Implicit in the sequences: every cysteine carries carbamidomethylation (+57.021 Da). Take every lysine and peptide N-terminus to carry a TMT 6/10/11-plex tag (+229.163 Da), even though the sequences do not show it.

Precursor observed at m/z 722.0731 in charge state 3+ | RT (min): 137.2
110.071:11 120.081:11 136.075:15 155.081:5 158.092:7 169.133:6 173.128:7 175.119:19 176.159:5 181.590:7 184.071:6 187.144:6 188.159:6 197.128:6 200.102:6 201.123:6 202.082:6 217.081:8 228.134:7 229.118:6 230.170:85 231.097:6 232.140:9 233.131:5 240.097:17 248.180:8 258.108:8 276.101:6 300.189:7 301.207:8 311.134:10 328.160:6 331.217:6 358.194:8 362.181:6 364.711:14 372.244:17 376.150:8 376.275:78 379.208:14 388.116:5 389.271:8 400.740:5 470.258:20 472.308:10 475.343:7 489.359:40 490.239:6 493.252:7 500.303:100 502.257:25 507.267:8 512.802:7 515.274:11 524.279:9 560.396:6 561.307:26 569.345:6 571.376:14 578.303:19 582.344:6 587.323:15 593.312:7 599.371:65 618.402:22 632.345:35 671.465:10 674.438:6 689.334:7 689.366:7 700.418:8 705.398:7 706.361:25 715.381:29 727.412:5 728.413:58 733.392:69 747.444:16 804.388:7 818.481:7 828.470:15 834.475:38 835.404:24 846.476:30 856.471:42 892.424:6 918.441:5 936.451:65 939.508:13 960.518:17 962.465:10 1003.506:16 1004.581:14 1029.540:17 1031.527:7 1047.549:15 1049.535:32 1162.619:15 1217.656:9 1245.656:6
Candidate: TTEATLNSLGISEELK
Est. probability: 0.99
Alternative assignments: none in contention
Mods: only the fixed ones
Chemical formula: C88[13C]8H164N20[15N]2O33
Monoisotopic mass: 2163.2040 Da
Precursor error: -3.0 ppm
Cleavages seen: 14 of 15
Annotated peaks:
ion	m/z
cleaved tag	230.170
b1	331.217
y1	376.275
y2	489.359
b3	561.307
y3	618.402
b4	632.345
a5	705.398
b5-H2O	715.381
b5	733.392
y4	747.444
a6	818.481
b6-H2O	828.470
y5	834.475
b6	846.476
b7	960.518
y7	1004.581
b8-H2O	1029.540
b8	1047.549
b10	1217.656
Probable co-eluting peptide: AAQVEQM[Oxidation]LLTEQAQFGR [z=3] - y1 175.119, y2 232.140, b2 372.244, y3 379.208, b3 500.303, y4 507.267, y5 578.303, b4 599.371, y6 706.361, b5 728.413, y7 835.404, b6 856.471, y8 936.451, b7 1003.506, y9 1049.535, y10 1162.619

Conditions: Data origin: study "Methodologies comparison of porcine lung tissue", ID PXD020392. The specimen is from Sus scrofa domesticus. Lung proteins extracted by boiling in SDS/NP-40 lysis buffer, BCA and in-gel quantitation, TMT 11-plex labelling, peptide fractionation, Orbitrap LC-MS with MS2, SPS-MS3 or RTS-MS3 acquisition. Conditions of this sample: material: lung tissue; tmt mix: control and hydrogen sulfide inhalation lung samples; fraction: fraction 4. The digesting enzyme was trypsin. The instrument was Orbitrap Fusion Lumos, and the fragmentation method was HCD.